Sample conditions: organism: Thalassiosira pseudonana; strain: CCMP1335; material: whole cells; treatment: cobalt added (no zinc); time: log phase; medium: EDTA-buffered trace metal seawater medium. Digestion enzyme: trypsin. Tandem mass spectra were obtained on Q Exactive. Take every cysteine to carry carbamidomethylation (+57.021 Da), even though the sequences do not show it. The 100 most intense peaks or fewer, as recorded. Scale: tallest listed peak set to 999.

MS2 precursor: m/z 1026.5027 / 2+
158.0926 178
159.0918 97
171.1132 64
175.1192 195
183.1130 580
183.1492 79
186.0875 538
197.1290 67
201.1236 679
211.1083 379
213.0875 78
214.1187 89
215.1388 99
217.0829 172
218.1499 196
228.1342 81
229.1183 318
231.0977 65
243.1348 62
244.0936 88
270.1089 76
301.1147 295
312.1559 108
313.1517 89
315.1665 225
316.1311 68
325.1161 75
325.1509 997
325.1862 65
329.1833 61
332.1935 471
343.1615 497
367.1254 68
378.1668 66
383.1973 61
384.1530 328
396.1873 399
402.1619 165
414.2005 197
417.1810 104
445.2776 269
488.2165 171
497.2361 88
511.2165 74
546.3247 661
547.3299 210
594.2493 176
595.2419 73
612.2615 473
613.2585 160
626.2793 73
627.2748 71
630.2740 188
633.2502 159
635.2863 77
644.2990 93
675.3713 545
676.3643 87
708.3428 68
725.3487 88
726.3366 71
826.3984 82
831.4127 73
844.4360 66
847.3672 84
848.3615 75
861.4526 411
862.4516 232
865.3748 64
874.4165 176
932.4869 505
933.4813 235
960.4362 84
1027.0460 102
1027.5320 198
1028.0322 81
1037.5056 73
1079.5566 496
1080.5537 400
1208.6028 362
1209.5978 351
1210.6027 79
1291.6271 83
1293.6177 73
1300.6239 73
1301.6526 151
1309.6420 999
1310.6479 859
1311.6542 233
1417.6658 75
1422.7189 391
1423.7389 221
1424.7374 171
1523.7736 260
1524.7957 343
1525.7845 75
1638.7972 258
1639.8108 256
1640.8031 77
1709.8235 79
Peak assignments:
| m/z | ion |
|---|---|
| 1309.6420 | y11 |
| 325.1509 | b3-H2O |
| 1310.6479 | y11+i |
| 201.1236 | a2 |
| 546.3247 | y5 |
| 675.3713 | y6 |
| 186.0875 | int NA |
| 932.4869 | y8 |
| 343.1615 | b3 |
| 1079.5566 | y9 |
| 612.2615 | b6-H2O |
| 332.1935 | y3 |
| 861.4526 | y7 |
| 1080.5537 | y9+i |
| 396.1873 | b4-H2O |
| 1422.7189 | y12 |
| 211.1083 | b2-H2O |
| 1208.6028 | y10 |
| 1209.5978 | y10+i |
| 229.1183 | b2 |
| 301.1147 | int NAD |
| 445.2776 | y4 |
| 1523.7736 | y13 |
| 1638.7972 | y14 |
| 1639.8108 | y14+i |
| 1311.6542 | y11+2i |
| 862.4516 | y7+i |
| 315.1665 | a3 |
| 547.3299 | y5+i |
| 414.2005 | b4 |
| 218.1499 | y2 |
| 630.2740 | b6 |
| 158.0926 | int NA-CO |
| 217.0829 | int DT |
| 488.2165 | int AWET |
| 402.1619 | int NADT |
| 215.1388 | int TI |
| 159.0918 | imm W |
| 214.1187 | int VN |
| 725.3487 | b7-H2O |
| 1291.6271 | y11-H2O |
| 826.3984 | b8-H2O |
| 228.1342 | int LN |
| 1210.6027 | y10+2i |
| 1709.8235 | y15 |
| 213.0875 | int TE-H2O |
| 1640.8031 | y14+2i |
| 511.2165 | b5-H2O |
| 726.3366 | b7-NH3 |
| 316.1311 | int WE |
| 197.1290 | int TI-H2O |
| 378.1668 | int TEF |
| 231.0977 | int TE |
| 329.1833 | int TLN |
Matches:
- EVNADTITEFAWETLNAK (almost certain, 99%)
Modified residues: none | Precursor error: +3.0 ppm | Matched intensity: 73% | Bond coverage: 15 of 17 | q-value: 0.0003 | Protein: Citrate synthase (CSN1, B8CEG2) | Position in protein: 328-345 | Observed mass: 2050.991 Da